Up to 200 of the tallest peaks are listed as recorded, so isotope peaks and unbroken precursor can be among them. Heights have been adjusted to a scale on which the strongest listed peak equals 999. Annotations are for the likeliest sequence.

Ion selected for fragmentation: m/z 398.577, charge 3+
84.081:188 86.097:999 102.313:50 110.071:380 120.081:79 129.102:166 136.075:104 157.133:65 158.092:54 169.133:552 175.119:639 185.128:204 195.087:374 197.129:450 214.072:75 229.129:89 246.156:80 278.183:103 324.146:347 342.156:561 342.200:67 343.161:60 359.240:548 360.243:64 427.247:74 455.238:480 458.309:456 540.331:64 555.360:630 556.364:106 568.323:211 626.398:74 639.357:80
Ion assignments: 86.097 imm(L/I), 110.071 imm(H), 120.081 imm(F), 157.133 internal LA-CO, 158.092 y(1)-NH3, 169.133 internal PV-CO, 175.119 y(1), 185.128 internal LA, 195.087 b(2), 197.129 internal PV, 229.129 y(2)-NH3, 246.156 y(2), 278.183 y(5)^2, 324.146 b(3)-H2O, 342.156 b(3), 343.161 b(3) M+1, 359.240 y(3), 360.243 y(3) M+1, 427.247 a(4), 455.238 b(4), 458.309 y(4), 540.331 a(5), 555.360 y(5), 556.364 y(5) M+1, 568.323 b(5), 626.398 y(6), 639.357 b(6)
Candidate: HGFLLAPVLAR
ID confidence: 99%
Elemental formula: C57H92N16O12
Backbone bonds with an ion: 9 of 10
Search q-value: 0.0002
Observed mass: 1192.709 Da
Order not fixed by the main ion series: H1-G2

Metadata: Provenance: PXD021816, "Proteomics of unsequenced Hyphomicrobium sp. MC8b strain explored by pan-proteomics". This sample is of Hyphomicrobium sp. MC8b origin. Sample details: strain: MC8b; material: cells; medium: mineral minimal medium; time: exponential phase; genome: PRJEB40967. The digesting enzyme was trypsin. The data come from Q Exactive HF.